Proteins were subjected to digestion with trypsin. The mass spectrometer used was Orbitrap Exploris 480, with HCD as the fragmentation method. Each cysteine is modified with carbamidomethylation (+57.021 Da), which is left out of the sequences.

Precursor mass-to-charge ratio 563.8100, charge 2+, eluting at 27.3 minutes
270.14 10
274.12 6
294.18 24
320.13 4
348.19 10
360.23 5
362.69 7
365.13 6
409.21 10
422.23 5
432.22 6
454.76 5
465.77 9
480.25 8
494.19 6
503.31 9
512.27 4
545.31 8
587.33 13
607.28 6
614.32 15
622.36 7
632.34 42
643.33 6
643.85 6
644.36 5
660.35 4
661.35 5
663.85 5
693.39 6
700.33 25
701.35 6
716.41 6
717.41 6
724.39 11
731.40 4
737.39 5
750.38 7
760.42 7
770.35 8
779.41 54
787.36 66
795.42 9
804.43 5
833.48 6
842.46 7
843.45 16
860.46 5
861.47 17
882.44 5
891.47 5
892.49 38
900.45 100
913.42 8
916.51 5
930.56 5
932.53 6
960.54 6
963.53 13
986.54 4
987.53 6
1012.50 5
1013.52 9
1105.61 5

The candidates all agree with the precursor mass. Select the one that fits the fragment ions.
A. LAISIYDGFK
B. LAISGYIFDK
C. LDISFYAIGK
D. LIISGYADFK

D, that is, LIISGYADFK. Counting the matched b and y ions gives 2 for A, 2 for B, 1 for C and 6 for D.

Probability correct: 0.99
Assigned peaks: y2 = 294.18, y3 = 409.21, y4 = 480.25, y6 = 700.33, y7 = 787.36, y8-H2O = 882.44, y8 = 900.45